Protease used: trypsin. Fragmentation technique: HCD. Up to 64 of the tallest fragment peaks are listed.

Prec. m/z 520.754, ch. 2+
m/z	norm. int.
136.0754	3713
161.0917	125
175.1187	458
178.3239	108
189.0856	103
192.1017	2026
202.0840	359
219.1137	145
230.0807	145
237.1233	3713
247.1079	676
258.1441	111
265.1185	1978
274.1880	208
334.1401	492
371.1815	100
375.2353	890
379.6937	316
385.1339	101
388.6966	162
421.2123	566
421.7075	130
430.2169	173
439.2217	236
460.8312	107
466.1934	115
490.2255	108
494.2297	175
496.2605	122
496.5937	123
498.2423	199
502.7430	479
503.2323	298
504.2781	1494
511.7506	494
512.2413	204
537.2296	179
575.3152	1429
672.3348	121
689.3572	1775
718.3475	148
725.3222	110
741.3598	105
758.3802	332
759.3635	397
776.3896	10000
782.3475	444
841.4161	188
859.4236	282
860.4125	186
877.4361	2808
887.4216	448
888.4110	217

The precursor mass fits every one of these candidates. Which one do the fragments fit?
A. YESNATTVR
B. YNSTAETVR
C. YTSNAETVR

C, that is, YTSNAETVR.

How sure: 99%
Peak labels: y1 = 175.1187 | y2 = 274.1880 | y3 = 375.2353 | y4 = 504.2781 | y5 = 575.3152 | y6 = 689.3572 | y7 = 776.3896 | y7^2 = 388.6966 | y8 = 877.4361 | y8^2 = 439.2217 | b2 = 265.1185 | b4 = 466.1934 | b5 = 537.2296 | y6-17 = 672.3348 | y7-18 = 758.3802 | y7-17 = 759.3635 | y7-18^2 = 379.6937 | y8-18 = 859.4236 | y8-17 = 860.4125 | y8-18^2 = 430.2169 | b2-18 = 247.1079 | b3-18 = 334.1401 | a2 = 237.1233 | parent-18^2 = 511.7506 | parent-17^2 = 512.2413 | int(TS-28) = 161.0917 | int(TS) = 189.0856 | int(SN) = 202.0840 | immonium Y = 136.0754